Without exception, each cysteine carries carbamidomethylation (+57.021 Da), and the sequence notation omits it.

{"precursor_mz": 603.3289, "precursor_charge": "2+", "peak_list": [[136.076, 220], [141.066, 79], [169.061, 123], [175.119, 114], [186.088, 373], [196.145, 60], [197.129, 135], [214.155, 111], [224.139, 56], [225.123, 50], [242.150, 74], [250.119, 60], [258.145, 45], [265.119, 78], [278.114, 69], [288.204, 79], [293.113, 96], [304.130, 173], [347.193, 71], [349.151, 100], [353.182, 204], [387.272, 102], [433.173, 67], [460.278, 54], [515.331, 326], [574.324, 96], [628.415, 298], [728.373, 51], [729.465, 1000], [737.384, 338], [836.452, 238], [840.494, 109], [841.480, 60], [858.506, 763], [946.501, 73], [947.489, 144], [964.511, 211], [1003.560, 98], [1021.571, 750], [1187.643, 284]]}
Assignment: QLQVYNLAEK (confidence 99%)
Mods: none | Molecular formula: C54H88N14O17 | Calculated monoisotopic mass: 1204.6452 Da | Error: -1.6 ppm | Backbone bonds with an ion: 6 of 9 | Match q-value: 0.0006 | Observed mass: 1204.643 Da | Residues the ladder does not order: Q1-L2, A8-K10
Ions assigned: 737.384 (y6) | 836.452 (y7) | 136.076 (immonium Y) | 964.511 (y8) | 353.182 (b3-NH3) | 947.489 (y8-NH3) | 214.155 (a2) | 574.324 (y5) | 242.150 (b2) | 946.501 (y8-H2O) | 347.193 (y3) | 224.139 (b2-H2O) | 460.278 (y4) | 728.373 (b6-H2O) | 225.123 (b2-NH3) | 258.145 (y2-H2O)

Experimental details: The study's record names Spodoptera frugiperda and Trichoplusia ni. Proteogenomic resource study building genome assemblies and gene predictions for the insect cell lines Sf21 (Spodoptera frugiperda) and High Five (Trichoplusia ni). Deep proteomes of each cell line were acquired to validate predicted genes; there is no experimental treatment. Experimental condition: strain: High Five; material: cells; extract: tryptic peptides, high pH reversed-phase prefractionated; method: MaxQuant Andromeda peak list, HCD FTMS. Digestion was done with trypsin. Where isotope peaks gave a fragment's charge, it was converted to its singly charged m/z.